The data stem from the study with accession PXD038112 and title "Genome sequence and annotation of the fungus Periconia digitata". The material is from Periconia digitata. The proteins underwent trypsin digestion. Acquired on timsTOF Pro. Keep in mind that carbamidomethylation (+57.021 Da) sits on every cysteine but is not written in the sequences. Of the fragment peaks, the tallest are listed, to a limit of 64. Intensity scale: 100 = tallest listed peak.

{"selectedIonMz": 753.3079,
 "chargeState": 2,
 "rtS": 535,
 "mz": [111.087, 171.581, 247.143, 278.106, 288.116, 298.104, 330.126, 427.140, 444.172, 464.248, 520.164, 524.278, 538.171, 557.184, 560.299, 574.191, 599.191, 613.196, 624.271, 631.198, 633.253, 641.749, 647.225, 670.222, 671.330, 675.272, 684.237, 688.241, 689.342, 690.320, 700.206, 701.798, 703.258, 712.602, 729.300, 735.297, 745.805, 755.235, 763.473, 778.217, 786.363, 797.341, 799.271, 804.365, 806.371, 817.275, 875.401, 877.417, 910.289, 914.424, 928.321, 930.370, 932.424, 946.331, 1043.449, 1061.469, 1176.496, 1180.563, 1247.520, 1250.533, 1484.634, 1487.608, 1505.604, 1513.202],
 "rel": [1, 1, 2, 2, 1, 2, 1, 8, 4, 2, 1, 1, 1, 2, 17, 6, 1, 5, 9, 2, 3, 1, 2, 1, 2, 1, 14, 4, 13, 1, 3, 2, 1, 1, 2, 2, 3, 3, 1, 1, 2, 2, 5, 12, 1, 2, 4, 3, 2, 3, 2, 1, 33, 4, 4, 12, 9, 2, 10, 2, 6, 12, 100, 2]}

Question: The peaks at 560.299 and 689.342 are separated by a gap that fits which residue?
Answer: The spacing comes out at 129.043. That corresponds to glutamate (E), residue mass 129.043.

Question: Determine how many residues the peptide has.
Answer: Length: 15 residues.

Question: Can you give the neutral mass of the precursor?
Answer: 1504.601 Da, which is the difference m/z − 1.00728 multiplied by 2.

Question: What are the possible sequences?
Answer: EEADEGADEPSGATK (almost certain, 99%)

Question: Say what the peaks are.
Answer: 1505.604 parent | 932.424 y10 | 560.299 y6 | 684.237 b7-H2O | 689.342 y7 | 1061.469 y11 | 804.365 y8 | 1247.520 y13 | 1176.496 y12 | 624.271 y13++ | 427.140 b4-H2O | 574.191 b5 | 799.271 b8-H2O | 613.196 b6-H2O | 875.401 y9 | 1043.449 y11-H2O | 946.331 b9 | 914.424 y10-H2O | 928.321 b9-H2O | 817.275 b8 | 671.330 y7-H2O | 786.363 y8-H2O | 330.126 b3

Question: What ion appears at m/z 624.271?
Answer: m/z 624.271: y13++, the last 13 residues (ADEGADEPSGATK), charge 2+.

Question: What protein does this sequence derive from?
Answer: RanBD1 domain-containing protein (PDIGIT_LOCUS5797, A0A9W4XTZ3), residues 82 to 96.

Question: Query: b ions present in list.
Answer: b3, b5, b8 and b9.

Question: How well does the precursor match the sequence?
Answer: Since the calculated m/z is 753.3155, the error works out to -10.1 ppm.